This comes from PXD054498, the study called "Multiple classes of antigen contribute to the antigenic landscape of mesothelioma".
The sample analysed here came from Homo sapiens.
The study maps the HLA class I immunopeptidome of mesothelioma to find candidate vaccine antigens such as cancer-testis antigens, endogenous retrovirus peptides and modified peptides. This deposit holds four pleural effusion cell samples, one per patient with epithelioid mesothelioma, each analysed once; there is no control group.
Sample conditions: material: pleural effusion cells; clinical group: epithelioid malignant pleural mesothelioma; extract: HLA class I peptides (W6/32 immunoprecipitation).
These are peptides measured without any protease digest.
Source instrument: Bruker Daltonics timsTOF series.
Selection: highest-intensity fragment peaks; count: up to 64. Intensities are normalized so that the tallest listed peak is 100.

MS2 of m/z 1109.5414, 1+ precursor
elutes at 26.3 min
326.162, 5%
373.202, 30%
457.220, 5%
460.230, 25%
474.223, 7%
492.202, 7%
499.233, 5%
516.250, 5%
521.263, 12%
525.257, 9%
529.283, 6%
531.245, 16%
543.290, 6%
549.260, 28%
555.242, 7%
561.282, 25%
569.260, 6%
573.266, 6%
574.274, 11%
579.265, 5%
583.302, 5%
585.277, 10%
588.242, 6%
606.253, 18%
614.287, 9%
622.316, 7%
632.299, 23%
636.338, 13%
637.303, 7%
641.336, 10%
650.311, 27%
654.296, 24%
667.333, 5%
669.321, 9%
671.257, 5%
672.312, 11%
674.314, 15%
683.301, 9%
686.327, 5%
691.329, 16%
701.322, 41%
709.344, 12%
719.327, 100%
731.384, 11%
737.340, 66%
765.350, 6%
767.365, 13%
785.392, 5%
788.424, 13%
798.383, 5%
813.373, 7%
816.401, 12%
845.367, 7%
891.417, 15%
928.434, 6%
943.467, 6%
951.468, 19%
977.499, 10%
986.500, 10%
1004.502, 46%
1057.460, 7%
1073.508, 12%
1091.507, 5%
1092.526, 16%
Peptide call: SAYGGLTSPGLS
How sure: 0.99
Alternatives: -
Chemical formula: C48H76N12O18 | Calculated mass: 1108.5401 Da | Bond coverage: 8 of 11 | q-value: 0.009 | Precursor neutral mass: 1108.534 Da
Peak assignments: b8-H2O = 719.327, b8 = 737.340, b11 = 1004.502, y4 = 373.202, b6 = 549.260, b7 = 650.311, y6 = 561.282, y5 = 460.230, b7-H2O = 632.299, y10 = 951.468, prec-NH3 = 1092.526, b6-H2O = 531.245, b10 = 891.417, y9 = 788.424, a8 = 709.344, a6 = 521.263, b9-H2O = 816.401, y8 = 731.384, b11-H2O = 986.500, a7 = 622.316, y6-H2O = 543.290, prec-H2O = 1091.507